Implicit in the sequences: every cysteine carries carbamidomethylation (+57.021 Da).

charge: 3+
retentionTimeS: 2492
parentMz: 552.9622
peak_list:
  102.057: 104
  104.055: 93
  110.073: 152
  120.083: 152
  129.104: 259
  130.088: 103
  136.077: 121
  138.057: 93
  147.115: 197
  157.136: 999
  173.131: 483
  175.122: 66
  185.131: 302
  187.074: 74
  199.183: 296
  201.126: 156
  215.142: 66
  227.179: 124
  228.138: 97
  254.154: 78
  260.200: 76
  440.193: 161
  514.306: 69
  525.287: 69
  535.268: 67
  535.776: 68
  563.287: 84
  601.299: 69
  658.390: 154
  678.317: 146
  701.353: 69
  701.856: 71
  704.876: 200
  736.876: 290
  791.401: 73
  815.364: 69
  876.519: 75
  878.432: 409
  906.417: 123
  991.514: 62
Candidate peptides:
1. AIASLMHM(+15.99)QPETALK, probable, 85%
2. something else, outside chance, 15%
PTMs: oxidation on M8
Formula: C71H121N19O22S2
Monoisotopic mass: 1655.8375 Da
Error: +16.4 ppm
Stretches of unproven order: A1-I2, S4-L5, H7-Q9, P10-A13
Marked peaks: 102.057 [immonium E]; 104.055 [immonium M]; 110.073 [immonium H]; 129.104 [y1-H2O]; 130.088 [y1-NH3]; 147.115 [y1]; 157.136 [a2]; 185.131 [b2]; 260.200 [y2]; 535.776 [y9++]; 601.299 [y10++]; 658.390 [y6]; 701.353 [y12++]; 701.856 [y12++ isotope]; 704.876 [y13-CH4SO++]; 736.876 [y13++]

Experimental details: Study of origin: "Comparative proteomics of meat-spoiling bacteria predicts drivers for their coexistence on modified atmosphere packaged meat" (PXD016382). Recorded for this sample: material: bacterial cells; medium: meat simulation medium; time: exponential growth phase. Proteins were cut into peptides with trypsin. For these measurements the instrument was Q Exactive HF-X and fragmentation was done by HCD.